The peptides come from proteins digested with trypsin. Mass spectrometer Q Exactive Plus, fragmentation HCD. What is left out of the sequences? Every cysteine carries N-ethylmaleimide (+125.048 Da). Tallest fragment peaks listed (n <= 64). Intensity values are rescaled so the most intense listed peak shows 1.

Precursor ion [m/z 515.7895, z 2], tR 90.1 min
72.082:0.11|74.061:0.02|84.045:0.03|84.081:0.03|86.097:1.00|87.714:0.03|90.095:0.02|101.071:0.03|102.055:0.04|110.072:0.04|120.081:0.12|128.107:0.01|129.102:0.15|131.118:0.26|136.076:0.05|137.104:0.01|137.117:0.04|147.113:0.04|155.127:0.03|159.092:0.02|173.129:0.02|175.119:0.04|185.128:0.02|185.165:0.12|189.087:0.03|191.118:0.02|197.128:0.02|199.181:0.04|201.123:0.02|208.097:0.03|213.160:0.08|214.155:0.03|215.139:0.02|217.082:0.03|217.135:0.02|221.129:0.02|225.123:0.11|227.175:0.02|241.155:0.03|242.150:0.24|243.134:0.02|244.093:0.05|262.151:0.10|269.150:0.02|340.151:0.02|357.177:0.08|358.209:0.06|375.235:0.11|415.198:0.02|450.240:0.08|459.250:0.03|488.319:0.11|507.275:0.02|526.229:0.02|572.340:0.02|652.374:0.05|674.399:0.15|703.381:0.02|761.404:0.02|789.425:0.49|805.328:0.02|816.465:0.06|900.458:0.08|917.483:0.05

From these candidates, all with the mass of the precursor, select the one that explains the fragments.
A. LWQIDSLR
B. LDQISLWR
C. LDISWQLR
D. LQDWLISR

LQDWLISR, option D. How many b and y ions does each candidate match? 4 for A, 5 for B, 3 for C and 10 for D.

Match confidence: 99%
Interpreted peaks: immonium Q-NH3 = 84.045, immonium L/I = 86.097, immonium Q = 101.071, immonium W = 159.092, internal-IS-CO = 173.129, y1 = 175.119, internal-LI-CO = 199.181, internal-IS = 201.123, a2 = 214.155, b2-NH3 = 225.123, internal-LI = 227.175, b2 = 242.150, internal-QD = 244.093, y2 = 262.151, b3-NH3 = 340.151, b3 = 357.177, y3-NH3 = 358.209, y3 = 375.235, internal-DWL = 415.198, y7-H2O++ = 450.240, y7++ = 459.250, y4 = 488.319, prec-NH3++ = 507.275, b4-NH3 = 526.229, y5 = 674.399, y6 = 789.425, y7-NH3 = 900.458, y7 = 917.483